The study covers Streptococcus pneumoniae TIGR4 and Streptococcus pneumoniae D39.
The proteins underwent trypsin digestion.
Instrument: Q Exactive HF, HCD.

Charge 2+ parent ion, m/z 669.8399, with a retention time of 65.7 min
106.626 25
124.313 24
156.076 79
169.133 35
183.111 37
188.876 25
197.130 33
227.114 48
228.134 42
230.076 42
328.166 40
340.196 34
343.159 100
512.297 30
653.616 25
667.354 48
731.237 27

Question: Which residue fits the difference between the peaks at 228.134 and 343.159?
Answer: The residue mass of aspartate (D) is 115.027, which matches the gap of 115.025.

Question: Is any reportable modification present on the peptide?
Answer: None.

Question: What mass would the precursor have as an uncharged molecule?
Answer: Evaluating 2 × (m/z − 1.00728) gives 1337.665 Da.

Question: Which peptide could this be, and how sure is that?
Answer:
  INDLTDPVMLAH | 0.99

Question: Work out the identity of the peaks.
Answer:
- y1, 156.08
- y2, 227.11
- b2, 228.13
- ND internal, 230.08
- PVM internal, 328.17
- y3, 340.20
- b3, 343.16
- y6, 667.35

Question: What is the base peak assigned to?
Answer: The peak at m/z 343.159 is the ion b3, which here means the first 3 residues (IND), charge 1+.

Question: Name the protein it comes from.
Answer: Glyceraldehyde-3-phosphate dehydrogenase (gap, A0A0H2ZNS0, Streptococcus pneumoniae), residues 32 to 43.

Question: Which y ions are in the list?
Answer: y1, y2, y3 and y6.